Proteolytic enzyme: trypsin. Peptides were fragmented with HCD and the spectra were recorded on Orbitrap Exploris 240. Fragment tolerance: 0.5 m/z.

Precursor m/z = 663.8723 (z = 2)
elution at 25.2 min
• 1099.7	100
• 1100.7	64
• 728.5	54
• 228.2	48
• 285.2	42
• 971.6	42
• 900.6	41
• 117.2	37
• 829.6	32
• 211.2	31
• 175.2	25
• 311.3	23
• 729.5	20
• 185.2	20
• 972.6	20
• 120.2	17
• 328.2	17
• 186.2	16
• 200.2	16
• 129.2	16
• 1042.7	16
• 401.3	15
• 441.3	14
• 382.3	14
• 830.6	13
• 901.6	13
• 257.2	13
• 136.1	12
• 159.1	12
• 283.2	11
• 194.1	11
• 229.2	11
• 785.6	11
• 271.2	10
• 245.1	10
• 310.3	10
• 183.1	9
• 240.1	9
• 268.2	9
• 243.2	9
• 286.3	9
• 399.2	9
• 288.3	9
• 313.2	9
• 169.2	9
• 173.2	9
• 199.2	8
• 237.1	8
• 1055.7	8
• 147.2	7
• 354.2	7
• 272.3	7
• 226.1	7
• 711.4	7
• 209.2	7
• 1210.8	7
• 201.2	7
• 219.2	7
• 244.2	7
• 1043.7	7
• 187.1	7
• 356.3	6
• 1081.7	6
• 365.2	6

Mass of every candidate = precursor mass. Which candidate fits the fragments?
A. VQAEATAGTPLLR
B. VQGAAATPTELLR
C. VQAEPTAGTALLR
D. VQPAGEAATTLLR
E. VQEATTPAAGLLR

(B)

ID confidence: very high, 99%
Interpreted peaks:
175.2: y1
200.2: a2
211.2: b2-NH3
228.2: b2
257.2: a3
268.2: b3-NH3
271.2: y2-NH3
285.2: b3
288.3: y2
328.2: a4
356.3: b4
399.2: a5
401.3: y3
711.4: y6-NH3
728.5: y6
729.5: y6 13C
829.6: y7
830.6: y7 13C
900.6: y8
901.6: y8 13C
971.6: y9
972.6: y9 13C
1042.7: y10
1043.7: y10 13C
1081.7: y11-H2O
1099.7: y11
1100.7: y11 13C
1210.8: y12-NH3